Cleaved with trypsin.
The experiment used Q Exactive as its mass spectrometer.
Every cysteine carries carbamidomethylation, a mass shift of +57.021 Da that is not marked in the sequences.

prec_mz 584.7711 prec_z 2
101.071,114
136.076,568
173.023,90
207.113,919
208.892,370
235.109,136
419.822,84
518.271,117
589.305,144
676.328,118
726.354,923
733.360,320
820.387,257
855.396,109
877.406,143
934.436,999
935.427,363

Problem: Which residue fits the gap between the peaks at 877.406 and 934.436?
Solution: Difference 57.030, in line with glycine (G) (residue mass 57.021).

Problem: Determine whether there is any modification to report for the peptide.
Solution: No, there is none to report.

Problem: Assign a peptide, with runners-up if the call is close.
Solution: AYGGSGSAANASR, probability 99%

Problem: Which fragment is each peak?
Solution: imm Y (136.076), a2 (207.113), b2 (235.109), y5 (518.271), y6 (589.305), y7 (676.328), y8 (733.360), y9 (820.387), y10 (877.406), y11 (934.436)

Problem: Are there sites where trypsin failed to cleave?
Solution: No missed cleavages.

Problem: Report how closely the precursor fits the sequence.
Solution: Calculated m/z 584.7707 implies an error of +0.7 ppm.